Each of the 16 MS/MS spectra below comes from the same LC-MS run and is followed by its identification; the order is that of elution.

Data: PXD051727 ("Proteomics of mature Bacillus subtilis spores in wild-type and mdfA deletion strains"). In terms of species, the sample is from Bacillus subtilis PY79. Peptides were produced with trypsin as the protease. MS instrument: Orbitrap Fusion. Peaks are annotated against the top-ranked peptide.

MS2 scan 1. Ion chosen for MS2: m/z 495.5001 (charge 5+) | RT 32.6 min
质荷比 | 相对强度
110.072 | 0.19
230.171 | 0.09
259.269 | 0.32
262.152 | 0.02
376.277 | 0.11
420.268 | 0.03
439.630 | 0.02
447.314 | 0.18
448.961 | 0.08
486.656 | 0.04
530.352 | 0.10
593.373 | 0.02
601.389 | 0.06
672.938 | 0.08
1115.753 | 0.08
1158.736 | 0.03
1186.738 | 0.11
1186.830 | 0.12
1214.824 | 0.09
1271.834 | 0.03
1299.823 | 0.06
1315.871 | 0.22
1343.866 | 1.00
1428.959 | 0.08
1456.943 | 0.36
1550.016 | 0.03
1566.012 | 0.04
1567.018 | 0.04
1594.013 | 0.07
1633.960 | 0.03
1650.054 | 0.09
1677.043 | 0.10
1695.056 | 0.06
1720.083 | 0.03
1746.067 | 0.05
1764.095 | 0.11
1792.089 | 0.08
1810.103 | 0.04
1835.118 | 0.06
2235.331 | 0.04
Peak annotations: immonium H = 110.072 | intact tag = 230.171 | y1+ = 376.277 | y2+ = 447.314 | y3-CH4SO+ = 530.352 | y4-CH4SO+ = 601.389 | b4+ = 1115.753 | a5+ = 1186.830 | b5+ = 1214.824 | a6+ = 1315.871 | b6+ = 1343.866 | a7+ = 1428.959 | b7+ = 1456.943 | a8+ = 1566.012 | a8+ M+1 = 1567.018 | b8+ = 1594.013 | b9-H2O+ = 1677.043 | b9+ = 1695.056 | b10-NH3+ = 1792.089
ID: [TMT6plex]-K[TMT6plex]K[TMT6plex]GNVEIHTNAM[Oxidation]AK[TMT6plex]
Certainty: near certain, 99%
Error: -0.7 ppm | Intensity explained: 70%

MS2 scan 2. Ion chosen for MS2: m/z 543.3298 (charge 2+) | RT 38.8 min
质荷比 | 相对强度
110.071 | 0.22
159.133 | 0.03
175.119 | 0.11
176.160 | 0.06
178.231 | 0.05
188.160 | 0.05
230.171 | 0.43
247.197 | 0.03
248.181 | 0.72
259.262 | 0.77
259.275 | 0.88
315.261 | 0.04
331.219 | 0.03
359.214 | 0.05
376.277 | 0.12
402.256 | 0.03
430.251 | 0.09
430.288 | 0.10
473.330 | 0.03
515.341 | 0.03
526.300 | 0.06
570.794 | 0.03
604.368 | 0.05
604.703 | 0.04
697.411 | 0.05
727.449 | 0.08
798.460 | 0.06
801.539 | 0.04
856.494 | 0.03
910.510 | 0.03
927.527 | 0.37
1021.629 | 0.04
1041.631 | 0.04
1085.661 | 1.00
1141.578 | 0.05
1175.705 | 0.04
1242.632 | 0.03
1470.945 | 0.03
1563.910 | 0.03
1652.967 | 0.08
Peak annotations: y1+ = 175.119 | intact tag = 230.171 | a1+ = 331.219 | b1+ = 359.214 | a2+ = 402.256 | b2+ = 430.251 | a3+ = 515.341 | y5-NH3+ = 526.300 | b5+ = 697.411 | y7+ = 727.449 | b6+ = 798.460 | p+ = 1085.661
ID: [TMT6plex]-EALPGTIR
Certainty: very likely, 90%
Error: +0.6 ppm | Intensity explained: 33%

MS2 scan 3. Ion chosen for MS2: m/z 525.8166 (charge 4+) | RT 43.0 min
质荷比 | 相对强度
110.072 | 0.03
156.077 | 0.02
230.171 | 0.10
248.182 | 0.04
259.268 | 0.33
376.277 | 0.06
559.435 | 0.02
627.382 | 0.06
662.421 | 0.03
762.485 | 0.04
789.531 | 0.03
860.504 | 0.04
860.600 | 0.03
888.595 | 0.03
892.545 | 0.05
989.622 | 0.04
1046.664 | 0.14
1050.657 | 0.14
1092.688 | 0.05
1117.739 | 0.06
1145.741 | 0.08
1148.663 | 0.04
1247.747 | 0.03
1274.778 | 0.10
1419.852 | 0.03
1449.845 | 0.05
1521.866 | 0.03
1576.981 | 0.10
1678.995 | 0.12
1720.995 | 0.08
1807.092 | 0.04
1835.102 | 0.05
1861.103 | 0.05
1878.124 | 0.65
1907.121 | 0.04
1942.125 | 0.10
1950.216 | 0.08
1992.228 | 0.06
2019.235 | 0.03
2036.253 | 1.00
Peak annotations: intact tag = 230.171 | y1+ = 376.277 | a1+ = 559.435 | y3-NH3+ = 662.421 | y4-CH4SO+ = 762.485 | b3+ = 789.531 | a4+ = 860.600 | b4+ = 888.595 | b6+ = 1046.664 | a7+ = 1117.739 | b7+ = 1145.741 | y8-CH4SO+ = 1148.663 | b8+ = 1274.778
ID: [TMT6plex]-K[TMT6plex]TTVTGVEM[Oxidation]FRK[TMT6plex]
Certainty: very likely, 90%
Error: -0.4 ppm | Intensity explained: 19%

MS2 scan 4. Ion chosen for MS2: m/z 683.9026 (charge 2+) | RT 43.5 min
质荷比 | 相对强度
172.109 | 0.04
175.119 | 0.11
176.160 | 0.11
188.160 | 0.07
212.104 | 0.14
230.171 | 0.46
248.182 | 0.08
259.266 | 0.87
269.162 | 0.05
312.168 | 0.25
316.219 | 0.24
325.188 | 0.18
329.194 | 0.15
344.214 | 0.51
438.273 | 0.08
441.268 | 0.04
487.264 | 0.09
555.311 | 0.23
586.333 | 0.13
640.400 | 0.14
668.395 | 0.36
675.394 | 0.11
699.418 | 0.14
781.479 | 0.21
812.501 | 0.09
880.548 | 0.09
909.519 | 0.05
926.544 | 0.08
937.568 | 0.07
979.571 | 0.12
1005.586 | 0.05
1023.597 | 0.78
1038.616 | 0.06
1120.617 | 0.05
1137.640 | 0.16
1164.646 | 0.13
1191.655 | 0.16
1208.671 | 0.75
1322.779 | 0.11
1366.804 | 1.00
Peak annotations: y1+ = 175.119 | internal-PN = 212.104 | intact tag = 230.171 | y3-NH3+ = 312.168 | a1+ = 316.219 | internal-PNI = 325.188 | y3+ = 329.194 | b1+ = 344.214 | internal-PNII = 438.273 | b2+ = 441.268 | y5+ = 487.264 | b3+ = 555.311 | y6+ = 586.333 | a4+ = 640.400 | b4+ = 668.395 | p-NH3++ = 675.394 | y7+ = 699.418 | b5+ = 781.479 | y8+ = 812.501 | b6+ = 880.548 | y9-NH3+ = 909.519 | y9+ = 926.544 | b7+ = 937.568 | y10-H2O+ = 1005.586 | y10+ = 1023.597 | b8+ = 1038.616 | p+ = 1366.804
ID: [TMT6plex]-NPNIIVGTPGR
Certainty: near certain, 99%
Error: -1.8 ppm | Intensity explained: 69%

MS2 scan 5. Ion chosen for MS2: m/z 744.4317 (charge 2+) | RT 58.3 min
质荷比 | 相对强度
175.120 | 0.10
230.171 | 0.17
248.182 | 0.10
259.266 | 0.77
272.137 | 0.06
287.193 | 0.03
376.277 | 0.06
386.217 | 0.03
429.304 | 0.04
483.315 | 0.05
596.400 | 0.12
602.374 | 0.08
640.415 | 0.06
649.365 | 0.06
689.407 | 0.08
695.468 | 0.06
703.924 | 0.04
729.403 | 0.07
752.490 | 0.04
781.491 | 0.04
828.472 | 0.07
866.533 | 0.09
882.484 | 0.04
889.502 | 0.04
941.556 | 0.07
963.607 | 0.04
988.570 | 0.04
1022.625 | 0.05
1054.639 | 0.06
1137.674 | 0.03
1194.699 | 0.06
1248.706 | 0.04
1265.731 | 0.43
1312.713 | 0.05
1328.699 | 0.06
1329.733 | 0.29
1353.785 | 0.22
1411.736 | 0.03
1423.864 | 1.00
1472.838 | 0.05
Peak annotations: y1+ = 175.120 | intact tag = 230.171 | y2-NH3+ = 272.137 | b1+ = 287.193 | b3-CH4SO+ = 483.315 | b4-CH4SO+ = 596.400 | b5-CH4SO+ = 695.468 | y7+ = 729.403 | b6-CH4SO+ = 752.490 | y8+ = 828.472 | b7-CH4SO+ = 866.533 | y9+ = 941.556 | b9-CH4SO+ = 1022.625 | y10+ = 1054.639 | y11-CH4SO+ = 1137.674
ID: [TMT6plex]-GM[Oxidation]LLVGNVGINR
Certainty: very likely, 90%
Error: -0.3 ppm | Intensity explained: 22%

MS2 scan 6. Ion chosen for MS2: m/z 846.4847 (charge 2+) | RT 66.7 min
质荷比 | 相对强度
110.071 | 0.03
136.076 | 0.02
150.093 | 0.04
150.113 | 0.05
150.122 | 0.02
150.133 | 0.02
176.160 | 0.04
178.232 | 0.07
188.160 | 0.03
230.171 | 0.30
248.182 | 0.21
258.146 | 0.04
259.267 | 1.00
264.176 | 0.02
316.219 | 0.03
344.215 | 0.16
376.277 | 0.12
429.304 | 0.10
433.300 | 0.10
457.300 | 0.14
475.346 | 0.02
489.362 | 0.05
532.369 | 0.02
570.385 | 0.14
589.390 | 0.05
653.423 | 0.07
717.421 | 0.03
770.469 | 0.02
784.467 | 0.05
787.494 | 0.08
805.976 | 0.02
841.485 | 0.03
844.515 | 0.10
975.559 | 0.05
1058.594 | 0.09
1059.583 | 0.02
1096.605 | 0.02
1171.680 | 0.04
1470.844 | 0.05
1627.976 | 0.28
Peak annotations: intact tag = 230.171 | internal-TGV = 258.146 | a1+ = 316.219 | b1+ = 344.215 | y1+ = 376.277 | a2+ = 429.304 | y2+ = 433.300 | b2+ = 457.300 | y3+ = 532.369 | b3+ = 570.385 | y4+ = 589.390 | b4-CH4SO+ = 653.423 | b4+ = 717.421 | y6-NH3+ = 770.469 | b5-CH4SO+ = 784.467 | y6+ = 787.494 | b6-CH4SO+ = 841.485 | y7+ = 844.515 | y8+ = 975.559 | y9-CH4SO+ = 1058.594 | b9-CH4SO+ = 1096.605 | y10-CH4SO+ = 1171.680
ID: [TMT6plex]-NILM[Oxidation]MGPTGVGK[TMT6plex]
Certainty: near certain, 99%
Error: +1.9 ppm | Intensity explained: 47%

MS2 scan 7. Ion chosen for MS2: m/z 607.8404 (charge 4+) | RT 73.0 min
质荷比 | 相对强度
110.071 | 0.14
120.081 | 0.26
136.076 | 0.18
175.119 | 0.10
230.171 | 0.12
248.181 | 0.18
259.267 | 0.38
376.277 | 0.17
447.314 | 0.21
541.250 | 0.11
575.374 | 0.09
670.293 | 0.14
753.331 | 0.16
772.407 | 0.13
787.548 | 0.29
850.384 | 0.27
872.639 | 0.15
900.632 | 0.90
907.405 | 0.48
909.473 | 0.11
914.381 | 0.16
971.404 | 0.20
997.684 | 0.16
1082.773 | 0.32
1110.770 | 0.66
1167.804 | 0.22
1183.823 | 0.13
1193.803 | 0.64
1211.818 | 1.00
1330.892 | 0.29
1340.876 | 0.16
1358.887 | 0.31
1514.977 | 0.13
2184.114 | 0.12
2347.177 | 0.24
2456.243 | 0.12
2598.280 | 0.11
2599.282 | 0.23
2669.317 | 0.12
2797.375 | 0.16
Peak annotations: immonium H = 110.071 | immonium F = 120.081 | y1+ = 175.119 | intact tag = 230.171 | y4+ = 541.250 | y5+ = 670.293 | y6-CH4SO+ = 753.331 | b3+ = 787.548 | y7-CH4SO+ = 850.384 | a4+ = 872.639 | b4+ = 900.632 | y8-CH4SO+ = 907.405 | y7+ = 914.381 | y8+ = 971.404 | b5+ = 997.684 | a6+ = 1082.773 | b6+ = 1110.770 | a7+ = 1183.823 | b7-H2O+ = 1193.803 | b7+ = 1211.818 | a8+ = 1330.892 | b8-H2O+ = 1340.876 | b8+ = 1358.887 | b10+ = 1514.977
ID: [TMT6plex]-SLK[TMT6plex]LPITFVGPM[Oxidation]ENHDR
Certainty: near certain, 99%
Error: -1.0 ppm | Intensity explained: 72%

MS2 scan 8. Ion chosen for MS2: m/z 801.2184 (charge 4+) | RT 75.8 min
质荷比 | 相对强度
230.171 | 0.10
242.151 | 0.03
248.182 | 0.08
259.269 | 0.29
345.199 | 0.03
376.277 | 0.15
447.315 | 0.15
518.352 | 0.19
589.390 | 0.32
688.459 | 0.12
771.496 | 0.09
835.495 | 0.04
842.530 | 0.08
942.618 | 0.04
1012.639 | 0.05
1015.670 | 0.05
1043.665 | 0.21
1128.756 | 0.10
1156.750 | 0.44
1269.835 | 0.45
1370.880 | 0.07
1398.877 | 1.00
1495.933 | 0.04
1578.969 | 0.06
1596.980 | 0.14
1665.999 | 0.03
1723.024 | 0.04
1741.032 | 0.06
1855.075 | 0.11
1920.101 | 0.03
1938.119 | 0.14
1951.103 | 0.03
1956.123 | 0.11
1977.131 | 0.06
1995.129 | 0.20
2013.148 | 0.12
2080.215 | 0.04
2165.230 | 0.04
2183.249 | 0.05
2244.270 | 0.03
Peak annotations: intact tag = 230.171 | internal-GLA = 242.151 | y1+ = 376.277 | y2+ = 447.315 | y3+ = 518.352 | y4+ = 589.390 | y5+ = 688.459 | y6-CH4SO+ = 771.496 | y6+ = 835.495 | y7-CH4SO+ = 842.530 | b5+ = 942.618 | y9-CH4SO+ = 1012.639 | a6+ = 1015.670 | b6+ = 1043.665 | a7+ = 1128.756 | b7+ = 1156.750 | b8+ = 1269.835 | a9+ = 1370.880 | b9+ = 1398.877 | b10+ = 1495.933 | b11-H2O+ = 1578.969 | b11+ = 1596.980 | b12-H2O+ = 1665.999 | b13-H2O+ = 1723.024 | b13+ = 1741.032 | b14+ = 1855.075 | b15-H2O+ = 1938.119 | b15+ = 1956.123 | b16-H2O+ = 1995.129 | b16+ = 2013.148 | b18-H2O+ = 2165.230 | b18+ = 2183.249
ID: [TMT6plex]-LK[TMT6plex]AGNTIIEPTSGNTGIGLAM[Oxidation]VAAAK[TMT6plex]
Certainty: near certain, 99%
Error: +1.1 ppm | Intensity explained: 89%

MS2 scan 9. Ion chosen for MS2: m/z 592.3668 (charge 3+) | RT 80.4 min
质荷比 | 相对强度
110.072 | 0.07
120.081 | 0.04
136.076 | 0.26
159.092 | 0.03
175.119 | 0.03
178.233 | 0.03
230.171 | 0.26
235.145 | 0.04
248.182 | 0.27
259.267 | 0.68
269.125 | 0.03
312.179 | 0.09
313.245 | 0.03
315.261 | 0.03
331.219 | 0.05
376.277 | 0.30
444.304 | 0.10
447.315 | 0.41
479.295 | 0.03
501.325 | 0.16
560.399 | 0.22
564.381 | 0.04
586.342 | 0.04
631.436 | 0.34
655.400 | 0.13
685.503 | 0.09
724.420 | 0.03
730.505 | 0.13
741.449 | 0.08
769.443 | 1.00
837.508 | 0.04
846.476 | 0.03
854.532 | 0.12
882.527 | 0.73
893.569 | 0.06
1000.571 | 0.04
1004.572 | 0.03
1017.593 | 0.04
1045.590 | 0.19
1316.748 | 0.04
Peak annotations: immonium Y = 136.076 | intact tag = 230.171 | internal-PGN = 269.125 | a1+ = 315.261 | y1+ = 376.277 | b2+ = 444.304 | y2+ = 447.315 | b3+ = 501.325 | y3+ = 560.399 | y4+ = 631.436 | b5+ = 655.400 | y5+ = 730.505 | a6+ = 741.449 | b6+ = 769.443 | a7+ = 854.532 | b7+ = 882.527 | y6+ = 893.569 | a8+ = 1017.593 | b8+ = 1045.590
ID: [TMT6plex]-ITGPGNIYVALAK[TMT6plex]
Certainty: near certain, 98%
Error: +1.5 ppm | Intensity explained: 72%

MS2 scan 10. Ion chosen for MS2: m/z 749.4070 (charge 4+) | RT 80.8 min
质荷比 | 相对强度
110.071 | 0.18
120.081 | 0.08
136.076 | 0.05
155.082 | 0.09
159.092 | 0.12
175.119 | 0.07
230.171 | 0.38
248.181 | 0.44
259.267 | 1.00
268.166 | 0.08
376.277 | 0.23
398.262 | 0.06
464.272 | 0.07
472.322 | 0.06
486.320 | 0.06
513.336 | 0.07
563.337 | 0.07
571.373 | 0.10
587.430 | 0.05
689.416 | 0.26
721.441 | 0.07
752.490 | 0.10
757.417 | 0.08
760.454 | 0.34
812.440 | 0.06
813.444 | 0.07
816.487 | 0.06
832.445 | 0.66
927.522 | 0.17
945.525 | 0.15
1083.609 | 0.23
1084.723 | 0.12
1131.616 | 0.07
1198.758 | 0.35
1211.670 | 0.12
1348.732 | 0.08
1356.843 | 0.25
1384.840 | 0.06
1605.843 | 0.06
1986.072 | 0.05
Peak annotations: immonium H = 110.071 | immonium F = 120.081 | y1+ = 175.119 | intact tag = 230.171 | b2+ = 464.272 | b3+ = 563.337 | y6+ = 757.417 | b6-CH4SO+ = 832.445 | y8+ = 927.522 | b7-CH4SO+ = 945.525 | y10+ = 1083.609 | y11+ = 1211.670 | y12+ = 1348.732 | y15+ = 1605.843 | y19+ = 1986.072
ID: [TMT6plex]-SFVM[Oxidation]ADLPGLIEGAHQGVGLGHQFLR
Certainty: very likely, 90%
Error: +8.0 ppm | Intensity explained: 37%

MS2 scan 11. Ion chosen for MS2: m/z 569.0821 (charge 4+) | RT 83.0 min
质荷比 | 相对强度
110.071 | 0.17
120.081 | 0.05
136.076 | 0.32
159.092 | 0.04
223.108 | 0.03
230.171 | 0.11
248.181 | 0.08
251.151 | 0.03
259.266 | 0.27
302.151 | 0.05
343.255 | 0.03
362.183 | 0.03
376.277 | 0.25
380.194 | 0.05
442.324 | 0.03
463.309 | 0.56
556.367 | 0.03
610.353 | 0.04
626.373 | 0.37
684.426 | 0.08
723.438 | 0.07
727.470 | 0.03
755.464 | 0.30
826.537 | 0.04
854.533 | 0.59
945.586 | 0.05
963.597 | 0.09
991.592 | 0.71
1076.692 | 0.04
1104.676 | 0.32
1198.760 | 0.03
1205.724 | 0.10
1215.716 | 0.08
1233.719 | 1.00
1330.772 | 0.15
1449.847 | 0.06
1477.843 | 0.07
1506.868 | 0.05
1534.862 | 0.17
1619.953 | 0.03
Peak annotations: immonium H = 110.071 | immonium F = 120.081 | immonium Y = 136.076 | intact tag = 230.171 | internal-HL = 251.151 | internal-PFG = 302.151 | b1+ = 343.255 | internal-HLE-H2O = 362.183 | y1+ = 376.277 | internal-HLE = 380.194 | b2+ = 442.324 | y2+ = 463.309 | b3+ = 556.367 | y3+ = 626.373 | b5+ = 684.426 | a6+ = 727.470 | b6+ = 755.464 | a7+ = 826.537 | b7+ = 854.533 | a8+ = 963.597 | b8+ = 991.592 | b9+ = 1104.676 | a10+ = 1205.724 | b10-H2O+ = 1215.716 | b10+ = 1233.719 | b11+ = 1330.772 | a12+ = 1449.847 | b12+ = 1477.843 | a13+ = 1506.868 | b13+ = 1534.862
ID: [TMT6plex]-LVNAGAVHLEPFGIYSK[TMT6plex]
Certainty: near certain, 99%
Error: +0.3 ppm | Intensity explained: 90%

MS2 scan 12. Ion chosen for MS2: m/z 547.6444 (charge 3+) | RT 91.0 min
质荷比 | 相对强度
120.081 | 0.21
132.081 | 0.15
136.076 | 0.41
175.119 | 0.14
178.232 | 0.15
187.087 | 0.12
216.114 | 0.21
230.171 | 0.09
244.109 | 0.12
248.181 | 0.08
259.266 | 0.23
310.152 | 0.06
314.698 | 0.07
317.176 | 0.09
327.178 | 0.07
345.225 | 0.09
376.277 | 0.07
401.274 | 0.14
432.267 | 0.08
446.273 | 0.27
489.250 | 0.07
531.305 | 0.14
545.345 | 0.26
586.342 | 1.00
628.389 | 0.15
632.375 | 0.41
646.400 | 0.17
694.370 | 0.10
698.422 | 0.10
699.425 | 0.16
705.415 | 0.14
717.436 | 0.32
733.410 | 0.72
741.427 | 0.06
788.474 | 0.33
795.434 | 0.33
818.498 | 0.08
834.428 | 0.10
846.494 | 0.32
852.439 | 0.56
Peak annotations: immonium F = 120.081 | immonium Y = 136.076 | y1+ = 175.119 | intact tag = 230.171 | y4+ = 446.273 | y5+ = 545.345 | b4+ = 586.342 | y6+ = 632.375 | a5+ = 705.415 | b5+ = 733.410 | y7+ = 795.434 | a6+ = 818.498 | b6+ = 846.494
ID: [TMT6plex]-IGADFLYSVGTLR
Certainty: near certain, 99%
Error: -1.4 ppm | Intensity explained: 52%

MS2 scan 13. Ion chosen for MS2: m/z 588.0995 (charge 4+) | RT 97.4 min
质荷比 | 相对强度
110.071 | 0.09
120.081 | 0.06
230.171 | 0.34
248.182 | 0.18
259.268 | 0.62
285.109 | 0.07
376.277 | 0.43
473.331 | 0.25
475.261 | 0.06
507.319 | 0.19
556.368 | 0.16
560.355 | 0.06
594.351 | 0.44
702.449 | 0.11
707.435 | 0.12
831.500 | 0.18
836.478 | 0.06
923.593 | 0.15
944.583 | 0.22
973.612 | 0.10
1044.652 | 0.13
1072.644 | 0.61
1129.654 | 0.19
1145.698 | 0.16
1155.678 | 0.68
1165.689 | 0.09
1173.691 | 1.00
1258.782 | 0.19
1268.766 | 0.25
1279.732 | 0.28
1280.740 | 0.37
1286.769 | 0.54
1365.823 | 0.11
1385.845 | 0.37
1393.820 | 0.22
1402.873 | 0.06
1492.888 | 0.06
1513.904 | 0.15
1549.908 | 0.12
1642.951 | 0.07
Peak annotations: intact tag = 230.171 | y1+ = 376.277 | y2+ = 507.319 | y3+ = 594.351 | y4+ = 707.435 | b3+ = 831.500 | y5+ = 836.478 | b4+ = 944.583 | a5+ = 1044.652 | b5+ = 1072.644 | a6+ = 1145.698 | b6-H2O+ = 1155.678 | b6+ = 1173.691 | a7+ = 1258.782 | b7-H2O+ = 1268.766 | b7+ = 1286.769 | b8+ = 1385.845 | b9+ = 1513.904 | b10+ = 1642.951
ID: [TMT6plex]-K[TMT6plex]DELQTIVQELSMK[TMT6plex]
Certainty: near certain, 99%
Error: +4.0 ppm | Intensity explained: 64%

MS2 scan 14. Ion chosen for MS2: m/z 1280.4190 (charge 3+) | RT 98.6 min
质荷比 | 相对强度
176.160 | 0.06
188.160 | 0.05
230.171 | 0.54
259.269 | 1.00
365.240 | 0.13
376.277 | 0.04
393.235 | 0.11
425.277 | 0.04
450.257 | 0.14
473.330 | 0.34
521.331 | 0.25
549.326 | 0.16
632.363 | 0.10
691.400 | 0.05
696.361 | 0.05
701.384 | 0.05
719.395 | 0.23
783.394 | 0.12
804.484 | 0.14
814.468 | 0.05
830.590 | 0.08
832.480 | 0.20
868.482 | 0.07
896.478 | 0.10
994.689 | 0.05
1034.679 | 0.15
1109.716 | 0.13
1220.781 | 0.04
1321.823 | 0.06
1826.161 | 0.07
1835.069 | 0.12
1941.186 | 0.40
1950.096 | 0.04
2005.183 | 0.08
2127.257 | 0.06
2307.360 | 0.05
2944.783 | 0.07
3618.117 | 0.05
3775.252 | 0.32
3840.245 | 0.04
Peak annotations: intact tag = 230.171 | a1+ = 365.240 | y1+ = 376.277 | b1+ = 393.235 | internal-IPTL = 425.277 | b2+ = 450.257 | y2+ = 473.330 | a3+ = 521.331 | b3+ = 549.326 | b4-CH4SO+ = 632.363 | b4+ = 696.361 | b5-CH4SO+ = 719.395 | b5+ = 783.394 | y3+ = 830.590 | b6-CH4SO+ = 832.480 | a6+ = 868.482 | b6+ = 896.478 | y5+ = 1034.679 | y7+ = 1220.781 | y8+ = 1321.823 | b13-CH4SO+ = 1826.161 | y13+ = 1835.069 | b14-CH4SO+ = 1941.186 | y14+ = 1950.096 | b14+ = 2005.183 | b16-CH4SO+ = 2127.257 | y15+ = 2307.360
ID: [TMT6plex]-YGVM[Oxidation]SIPTLLVLK[TMT6plex]DGEVVETSVGFK[TMT6plex]PK[TMT6plex]
Certainty: near certain, 99%
Error: +0.3 ppm | Intensity explained: 65%

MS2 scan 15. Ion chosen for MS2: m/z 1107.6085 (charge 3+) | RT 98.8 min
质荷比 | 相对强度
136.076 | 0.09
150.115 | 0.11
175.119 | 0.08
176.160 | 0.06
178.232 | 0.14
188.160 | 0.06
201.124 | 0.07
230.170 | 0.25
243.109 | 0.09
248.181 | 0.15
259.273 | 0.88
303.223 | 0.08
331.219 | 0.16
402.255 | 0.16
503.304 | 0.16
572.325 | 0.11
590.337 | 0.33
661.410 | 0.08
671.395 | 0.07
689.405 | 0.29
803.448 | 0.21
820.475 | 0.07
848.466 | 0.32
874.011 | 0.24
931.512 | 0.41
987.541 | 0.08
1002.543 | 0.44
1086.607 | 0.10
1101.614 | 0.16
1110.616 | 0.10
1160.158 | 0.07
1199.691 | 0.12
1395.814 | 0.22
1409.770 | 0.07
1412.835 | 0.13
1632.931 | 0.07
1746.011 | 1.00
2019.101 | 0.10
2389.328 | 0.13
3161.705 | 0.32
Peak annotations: immonium Y = 136.076 | y1+ = 175.119 | internal-SI = 201.124 | intact tag = 230.170 | internal-NQ = 243.109 | a1+ = 303.223 | b1+ = 331.219 | b2+ = 402.255 | b3+ = 503.304 | b4-H2O+ = 572.325 | b4+ = 590.337 | a5+ = 661.410 | b5-H2O+ = 671.395 | b5+ = 689.405 | b6+ = 803.448 | y8+ = 848.466 | b7+ = 931.512 | y9-NH3+ = 987.541 | b8+ = 1002.543 | y10-NH3+ = 1086.607 | b9+ = 1101.614 | y11-NH3+ = 1199.691 | y13-NH3+ = 1395.814 | y13+ = 1412.835 | y15+ = 1632.931 | y16+ = 1746.011 | y19+ = 2019.101 | y23+ = 2389.328
ID: [TMT6plex]-TATSVNQAVSIASDIGYPVLVRPSYVLGGR selected as M+1
Certainty: very likely, 90%
Intensity explained: 71%

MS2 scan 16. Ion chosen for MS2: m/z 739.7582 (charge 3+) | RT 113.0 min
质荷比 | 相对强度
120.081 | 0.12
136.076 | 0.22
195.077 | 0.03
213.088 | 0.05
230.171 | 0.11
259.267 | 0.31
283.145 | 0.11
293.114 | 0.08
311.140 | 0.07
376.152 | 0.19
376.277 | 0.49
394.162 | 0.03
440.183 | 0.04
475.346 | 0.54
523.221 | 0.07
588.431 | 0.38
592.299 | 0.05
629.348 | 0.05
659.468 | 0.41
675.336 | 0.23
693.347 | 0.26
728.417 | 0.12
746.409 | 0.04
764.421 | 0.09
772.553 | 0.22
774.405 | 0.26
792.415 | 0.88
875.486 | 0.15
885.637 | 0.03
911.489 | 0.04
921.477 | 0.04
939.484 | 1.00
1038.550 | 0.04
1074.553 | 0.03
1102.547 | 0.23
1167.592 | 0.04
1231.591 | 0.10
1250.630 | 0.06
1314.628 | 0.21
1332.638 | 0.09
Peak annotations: immonium F = 120.081 | immonium Y = 136.076 | intact tag = 230.171 | internal-FY-CO = 283.145 | internal-YE = 293.114 | internal-FY = 311.140 | internal-YET-H2O = 376.152 | y1+ = 376.277 | internal-YET = 394.162 | internal-FYE = 440.183 | y2+ = 475.346 | y3+ = 588.431 | b3+ = 592.299 | b4-CH4SO+ = 629.348 | y4+ = 659.468 | b4-H2O+ = 675.336 | b4+ = 693.347 | b5-CH4SO+ = 728.417 | a5+ = 764.421 | y5+ = 772.553 | b5-H2O+ = 774.405 | b5+ = 792.415 | b6-CH4SO+ = 875.486 | y6+ = 885.637 | a6+ = 911.489 | b6-H2O+ = 921.477 | b6+ = 939.484 | b7-CH4SO+ = 1038.550 | a7+ = 1074.553 | b7+ = 1102.547 | b8-CH4SO+ = 1167.592 | b8+ = 1231.591 | b9-H2O+ = 1314.628 | b9+ = 1332.638
ID: [TMT6plex]-SM[Oxidation]QTVFYETLLALVK[TMT6plex]
Certainty: near certain, 99%
Error: -0.2 ppm | Intensity explained: 93%